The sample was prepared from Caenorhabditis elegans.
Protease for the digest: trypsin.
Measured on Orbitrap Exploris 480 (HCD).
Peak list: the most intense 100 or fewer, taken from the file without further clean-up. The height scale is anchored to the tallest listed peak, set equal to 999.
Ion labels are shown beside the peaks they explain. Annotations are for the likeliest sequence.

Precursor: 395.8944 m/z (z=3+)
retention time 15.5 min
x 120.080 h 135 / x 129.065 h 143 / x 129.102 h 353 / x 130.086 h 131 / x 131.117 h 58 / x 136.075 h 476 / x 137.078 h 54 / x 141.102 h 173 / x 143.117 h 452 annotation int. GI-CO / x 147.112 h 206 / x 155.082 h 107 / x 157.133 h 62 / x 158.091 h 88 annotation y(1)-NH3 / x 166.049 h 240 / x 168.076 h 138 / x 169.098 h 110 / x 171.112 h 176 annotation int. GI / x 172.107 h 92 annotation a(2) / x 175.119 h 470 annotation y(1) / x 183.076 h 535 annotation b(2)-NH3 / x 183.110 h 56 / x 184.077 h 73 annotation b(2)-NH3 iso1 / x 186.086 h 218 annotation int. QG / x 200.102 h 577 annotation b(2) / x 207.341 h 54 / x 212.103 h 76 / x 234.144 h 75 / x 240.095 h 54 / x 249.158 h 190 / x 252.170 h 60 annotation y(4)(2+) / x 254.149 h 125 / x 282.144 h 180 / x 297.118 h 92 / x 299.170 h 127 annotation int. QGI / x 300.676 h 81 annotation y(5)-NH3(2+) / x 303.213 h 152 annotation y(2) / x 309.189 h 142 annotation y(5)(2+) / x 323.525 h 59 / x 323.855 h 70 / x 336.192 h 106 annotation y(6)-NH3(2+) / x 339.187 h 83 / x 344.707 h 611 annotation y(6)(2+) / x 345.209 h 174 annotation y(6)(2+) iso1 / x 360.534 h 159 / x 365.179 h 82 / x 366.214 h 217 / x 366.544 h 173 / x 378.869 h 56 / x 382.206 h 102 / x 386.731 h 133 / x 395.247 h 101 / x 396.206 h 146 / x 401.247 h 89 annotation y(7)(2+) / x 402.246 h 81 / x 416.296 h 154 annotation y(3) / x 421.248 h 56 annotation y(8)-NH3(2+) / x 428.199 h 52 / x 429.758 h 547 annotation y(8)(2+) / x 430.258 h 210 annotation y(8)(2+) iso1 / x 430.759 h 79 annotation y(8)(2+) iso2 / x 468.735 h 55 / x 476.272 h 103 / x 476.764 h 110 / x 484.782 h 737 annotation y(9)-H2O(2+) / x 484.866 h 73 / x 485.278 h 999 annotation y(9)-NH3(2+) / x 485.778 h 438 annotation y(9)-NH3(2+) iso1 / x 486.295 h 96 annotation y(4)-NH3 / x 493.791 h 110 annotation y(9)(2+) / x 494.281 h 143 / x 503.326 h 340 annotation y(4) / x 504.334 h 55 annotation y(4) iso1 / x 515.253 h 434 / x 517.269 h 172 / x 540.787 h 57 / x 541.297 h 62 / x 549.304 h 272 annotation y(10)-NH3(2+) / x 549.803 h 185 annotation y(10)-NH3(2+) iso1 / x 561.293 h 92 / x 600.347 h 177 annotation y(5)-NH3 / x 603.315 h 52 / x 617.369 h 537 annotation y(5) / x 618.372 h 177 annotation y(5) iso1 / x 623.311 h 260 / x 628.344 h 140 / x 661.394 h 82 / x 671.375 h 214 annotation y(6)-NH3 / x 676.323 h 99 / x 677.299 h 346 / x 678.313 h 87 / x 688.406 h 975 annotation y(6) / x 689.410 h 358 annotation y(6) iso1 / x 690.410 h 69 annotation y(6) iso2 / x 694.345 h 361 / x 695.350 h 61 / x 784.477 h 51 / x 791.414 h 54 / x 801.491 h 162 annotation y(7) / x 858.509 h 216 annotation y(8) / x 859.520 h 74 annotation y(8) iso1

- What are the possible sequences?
  AQQGIANSLKR
Reliability: secure

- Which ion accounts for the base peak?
  m/z 485.278 = y(9)-NH3(2+); the last 9 residues (QGIANSLKR), charge 2+ after loss of ammonia.

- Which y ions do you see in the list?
  y1, y2, y3, y4, y5, y6, y7, y8 and y9.

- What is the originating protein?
  Probable 3-hydroxyacyl-CoA dehydrogenase B0272.3 (B0272.3, P41938), residues 61 to 71.

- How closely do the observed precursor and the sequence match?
  That is an error of -1.0 ppm, since the calculated m/z is 395.8948.